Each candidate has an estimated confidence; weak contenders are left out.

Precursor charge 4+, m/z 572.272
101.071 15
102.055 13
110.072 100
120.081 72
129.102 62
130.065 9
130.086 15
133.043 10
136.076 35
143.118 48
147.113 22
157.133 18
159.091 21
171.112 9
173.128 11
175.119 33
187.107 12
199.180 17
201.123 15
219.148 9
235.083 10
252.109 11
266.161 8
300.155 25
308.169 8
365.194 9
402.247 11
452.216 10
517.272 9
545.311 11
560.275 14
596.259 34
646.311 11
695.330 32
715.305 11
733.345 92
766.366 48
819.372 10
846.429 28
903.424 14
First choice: AVHKEFQQN(+0.98)NWHAVGC(+57.02)GFR 30%; AVHKEFQQNN(+0.98)WHAVGC(+57.02)GFR 30%; AVHKEFQ(+0.98)QNNWHAVGC(+57.02)GFR 15%; AVHKEFQQ(+0.98)NNWHAVGC(+57.02)GFR 15%
Organism: Homo sapiens
Labelled peaks (top candidate):
101.071 → Q immonium
102.055 → E immonium
110.072 → H immonium
120.081 → F immonium
133.043 → C(cam) immonium
143.118 → a2
159.091 → W immonium
171.112 → b2
175.119 → y1
266.161 → internal-HK
308.169 → b3
365.194 → internal-HAVG
452.216 → y8^2
596.259 → y5
695.330 → y6
715.305 → y12-NH3^2
766.366 → y7
903.424 → y8

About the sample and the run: The sample is from Homo sapiens. Digestion protease: trypsin. Fragmentation type: HCD.